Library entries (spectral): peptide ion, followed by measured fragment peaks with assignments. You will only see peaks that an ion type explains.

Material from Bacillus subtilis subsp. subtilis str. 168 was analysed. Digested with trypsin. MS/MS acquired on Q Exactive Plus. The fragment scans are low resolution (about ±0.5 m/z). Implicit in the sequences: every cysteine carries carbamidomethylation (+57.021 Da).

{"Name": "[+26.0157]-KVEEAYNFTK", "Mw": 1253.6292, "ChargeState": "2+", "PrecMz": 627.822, "peaks": [[237.11,40,"b2-NH3"],[248.17,149,"y2"],[254.26,55,"b2"],[355.16,44,"a3"],[395.27,103,"y3"],[495.29,149,"b4-NH3"],[509.34,111,"y4"],[672.28,126,"y5"],[729.38,136,"b6-NH3"],[743.37,385,"y6"],[744.39,89,"y6 iso1"],[843.39,408,"b7-NH3"],[844.42,83,"b7-NH3 iso1"],[860.33,143,"b7"],[872.45,352,"y7"],[873.42,83,"y7 iso1"],[990.50,230,"b8-NH3"],[1001.49,999,"y8"],[1002.53,310,"y8 iso1"],[1007.37,200,"b8"],[1008.46,100,"b8 iso1"],[1091.45,94,"b9-NH3"],[1092.39,62,"b9-NH3 iso1"],[1100.53,324,"y9"],[1101.67,173,"y9 iso1"]]}
Probability: 0.90

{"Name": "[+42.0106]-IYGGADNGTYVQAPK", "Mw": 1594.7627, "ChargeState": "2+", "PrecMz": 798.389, "peaks": [[244.20,122,"y2"],[301.22,352,"b2-H2O"],[315.16,180,"y3"],[319.08,45,"b2"],[415.25,58,"b4-H2O"],[433.23,52,"b4"],[443.42,227,"y4"],[504.11,220,"b5"],[542.43,235,"y5"],[619.12,80,"b6"],[639.52,104,"y13(2+)"],[705.41,248,"y6"],[716.43,48,"b7-NH3"],[720.81,140,"y14(2+)"],[863.44,385,"y8"],[873.27,127,"b9-H2O"],[891.24,102,"b9"],[977.57,278,"y9"],[1092.42,587,"y10"],[1135.45,137,"b11-H2O"],[1136.40,186,"b11-NH3"],[1153.45,401,"b11"],[1163.71,76,"y11"],[1220.49,112,"y12"],[1259.71,131,"y13-H2O"],[1263.56,126,"b12-H2O"],[1277.57,999,"y13"],[1278.41,96,"y13 iso1"],[1281.40,344,"b12"],[1334.51,131,"b13-H2O"],[1335.59,138,"b13-NH3"],[1352.45,442,"b13"]]}
Probability: 0.90

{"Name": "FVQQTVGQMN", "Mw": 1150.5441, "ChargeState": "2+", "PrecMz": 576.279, "peaks": [[247.12,34,"b2"],[264.11,126,"y2"],[392.23,29,"y3"],[432.09,70,"y4-NH3"],[449.14,841,"y4"],[503.27,89,"b4"],[548.26,276,"y5"],[549.38,37,"y5 iso1"],[587.26,27,"b5-NH3"],[604.29,176,"b5"],[649.26,113,"y6"],[685.28,445,"b6-H2O"],[686.42,81,"b6-H2O iso1"],[703.43,999,"b6"],[777.31,119,"y7"],[870.39,49,"b8-H2O"],[888.29,278,"b8 or y8-NH3"],[1001.38,54,"b9-H2O"],[1019.36,261,"b9"]]}
Probability: 0.99